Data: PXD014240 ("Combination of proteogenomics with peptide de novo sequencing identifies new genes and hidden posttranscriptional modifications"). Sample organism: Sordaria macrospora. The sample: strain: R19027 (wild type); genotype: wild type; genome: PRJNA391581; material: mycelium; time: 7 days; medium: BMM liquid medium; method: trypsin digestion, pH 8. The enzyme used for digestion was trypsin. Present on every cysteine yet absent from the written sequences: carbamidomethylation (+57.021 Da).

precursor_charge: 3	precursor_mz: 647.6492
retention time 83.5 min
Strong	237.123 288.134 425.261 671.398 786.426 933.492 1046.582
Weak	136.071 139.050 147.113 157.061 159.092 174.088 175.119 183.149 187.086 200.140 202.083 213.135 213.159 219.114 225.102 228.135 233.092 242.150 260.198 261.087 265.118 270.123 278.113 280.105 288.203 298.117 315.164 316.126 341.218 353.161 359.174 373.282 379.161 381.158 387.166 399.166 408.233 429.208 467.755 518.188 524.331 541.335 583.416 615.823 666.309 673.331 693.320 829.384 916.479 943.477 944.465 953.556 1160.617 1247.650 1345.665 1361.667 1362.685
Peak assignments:
* 159.092 = Imm-W
* 174.088 = NS-CO internal
* 175.119 = y1
* 200.140 = NL-CO internal
* 202.083 = NS internal
* 213.135 = y3++
* 228.135 = NL internal
* 237.123 = TY-CO internal
* 265.118 = TY internal
* 278.113 = YN internal
* 288.134 = a2
* 288.203 = y2
* 298.117 = b2-H2O
* 315.164 = SNL internal
* 316.126 = b2
* 379.161 = TYN internal
* 399.166 = b3-H2O
* 408.233 = y3-NH3
* 425.261 = y3
* 429.208 = NSNL internal
* 524.331 = y4
* 671.398 = y5
* 786.426 = y6
* 933.492 = y7
* 1046.582 = y8
* 1160.617 = y9
* 1247.650 = y10
Top hit: EWTYNSNLFDFVHLR (confidence 99%)
PTMs: none
Elemental formula: C91H125N23O25
Theoretical neutral mass: 1939.9217 Da
Cleavages seen: 11 of 14
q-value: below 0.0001
Protein match: S-adenosyl-L-methionine-dependent methyltransferase (SMACR_12883, A0A8S8ZAW5)
Residues: 105-119
Stretches of unproven order: E1-W2, T3-N5